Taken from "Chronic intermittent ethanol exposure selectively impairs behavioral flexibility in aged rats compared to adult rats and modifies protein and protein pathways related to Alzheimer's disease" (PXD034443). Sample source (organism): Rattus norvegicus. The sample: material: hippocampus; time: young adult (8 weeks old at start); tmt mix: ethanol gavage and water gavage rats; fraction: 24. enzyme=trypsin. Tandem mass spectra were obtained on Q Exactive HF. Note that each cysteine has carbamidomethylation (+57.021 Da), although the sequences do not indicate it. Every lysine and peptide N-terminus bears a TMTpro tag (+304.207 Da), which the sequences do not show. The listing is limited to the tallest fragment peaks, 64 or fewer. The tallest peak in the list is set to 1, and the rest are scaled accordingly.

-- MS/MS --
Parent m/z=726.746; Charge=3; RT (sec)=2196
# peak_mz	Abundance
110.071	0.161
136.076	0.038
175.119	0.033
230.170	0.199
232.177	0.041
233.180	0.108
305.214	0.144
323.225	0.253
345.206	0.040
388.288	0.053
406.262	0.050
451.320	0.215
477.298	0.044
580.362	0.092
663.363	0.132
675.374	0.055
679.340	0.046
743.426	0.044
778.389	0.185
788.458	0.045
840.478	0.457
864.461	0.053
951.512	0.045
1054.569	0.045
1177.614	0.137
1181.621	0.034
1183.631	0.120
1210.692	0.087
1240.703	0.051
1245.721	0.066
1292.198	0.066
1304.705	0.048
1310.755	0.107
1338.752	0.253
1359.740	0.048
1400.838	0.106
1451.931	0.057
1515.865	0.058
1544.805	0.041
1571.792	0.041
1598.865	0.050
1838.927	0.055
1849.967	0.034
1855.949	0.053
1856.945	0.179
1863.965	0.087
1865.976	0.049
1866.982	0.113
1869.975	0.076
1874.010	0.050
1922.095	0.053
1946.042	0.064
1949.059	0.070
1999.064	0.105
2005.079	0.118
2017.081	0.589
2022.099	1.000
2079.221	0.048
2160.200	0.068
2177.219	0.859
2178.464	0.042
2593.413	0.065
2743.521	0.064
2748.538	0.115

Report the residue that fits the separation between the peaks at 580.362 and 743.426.
For a gap of 163.064, the match is tyrosine (Y), with residue mass 163.063.

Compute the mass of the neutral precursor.
2177.216 Da, from (m/z − 1.00728) × 3.

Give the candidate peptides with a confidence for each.
TAADDKQPYEK
How sure: 0.99

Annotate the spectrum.
- 136.076: immonium Y
- 305.214: whole tag
- 406.262: b1
- 451.320: y1
- 477.298: b2
- 580.362: y2
- 663.363: b4
- 743.426: y3
- 778.389: b5
- 840.478: y4
- 864.461: b10(2+)
- 951.512: y5-17
- 1210.692: b6
- 1310.755: a7
- 1338.752: b7
- 1400.838: y6
- 1515.865: y7
- 1598.865: b9

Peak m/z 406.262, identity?
At m/z 406.262: b1, corresponding to the first residue (T), charge 1+.

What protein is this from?
High mobility group protein B1 (Hmgb1, P63159), residues 136 to 146; it is shared, with other genes numbering 7.